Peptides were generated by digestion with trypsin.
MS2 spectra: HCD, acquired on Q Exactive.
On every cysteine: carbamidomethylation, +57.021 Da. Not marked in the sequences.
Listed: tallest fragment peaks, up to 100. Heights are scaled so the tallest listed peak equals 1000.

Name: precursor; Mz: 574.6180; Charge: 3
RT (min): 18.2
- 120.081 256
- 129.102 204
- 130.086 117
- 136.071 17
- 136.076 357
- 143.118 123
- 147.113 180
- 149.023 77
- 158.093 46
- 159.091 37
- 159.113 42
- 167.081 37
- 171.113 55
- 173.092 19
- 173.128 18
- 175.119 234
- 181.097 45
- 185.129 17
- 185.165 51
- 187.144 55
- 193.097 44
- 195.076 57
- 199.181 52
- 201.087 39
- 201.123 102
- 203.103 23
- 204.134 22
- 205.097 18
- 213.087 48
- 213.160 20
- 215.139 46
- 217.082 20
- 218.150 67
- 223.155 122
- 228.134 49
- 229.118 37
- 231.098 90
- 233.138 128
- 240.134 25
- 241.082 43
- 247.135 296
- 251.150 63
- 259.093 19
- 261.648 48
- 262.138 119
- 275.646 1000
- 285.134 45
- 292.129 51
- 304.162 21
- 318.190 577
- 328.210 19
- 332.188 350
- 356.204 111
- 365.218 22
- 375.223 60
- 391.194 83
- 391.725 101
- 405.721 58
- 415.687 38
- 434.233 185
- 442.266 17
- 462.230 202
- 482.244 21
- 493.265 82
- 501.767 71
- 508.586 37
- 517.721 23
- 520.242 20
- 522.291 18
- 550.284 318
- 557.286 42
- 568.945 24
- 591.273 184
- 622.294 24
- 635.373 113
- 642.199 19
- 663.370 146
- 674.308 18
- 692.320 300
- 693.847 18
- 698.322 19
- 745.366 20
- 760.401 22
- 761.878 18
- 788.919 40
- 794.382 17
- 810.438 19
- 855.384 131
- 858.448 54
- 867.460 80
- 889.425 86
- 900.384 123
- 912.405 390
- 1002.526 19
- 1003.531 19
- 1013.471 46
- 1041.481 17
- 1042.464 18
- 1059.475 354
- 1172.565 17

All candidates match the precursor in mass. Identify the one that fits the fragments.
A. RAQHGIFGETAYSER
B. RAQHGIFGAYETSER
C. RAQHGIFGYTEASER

Choose C, RAQHGIFGYTEASER.

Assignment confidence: 99%
Matched peaks: b5²⁺ at 275.646, y8 at 912.405, imm(Y) at 136.076, y9 at 1059.475, b6²⁺ at 332.188, b5 at 550.284, y6 at 692.320, b4²⁺ at 247.135, imm(F) at 120.081, y1 at 175.119, y4 at 462.230, b8²⁺ at 434.233, y5 at 591.273, b6 at 663.370, y7 at 855.384, internal GI-CO at 143.118, a6 at 635.373, b3 at 356.204, internal TE at 231.098, y3 at 391.194, b4 at 493.265, b8 at 867.460, b7²⁺ at 405.721, internal GI at 171.113, internal TE-H2O at 213.087, y1-NH3 at 158.093, b10-H2O²⁺ at 557.286, internal EA at 201.087, b11-NH3²⁺ at 622.294, precursor-NH3³⁺ at 568.945, internal TE-CO at 203.103, y2 at 304.162, internal SE at 217.082, b7 at 810.438, a3 at 328.210, internal EA-CO at 173.092, internal FG at 205.097, y6-H2O at 674.308, a5 at 522.291, y10 at 1172.565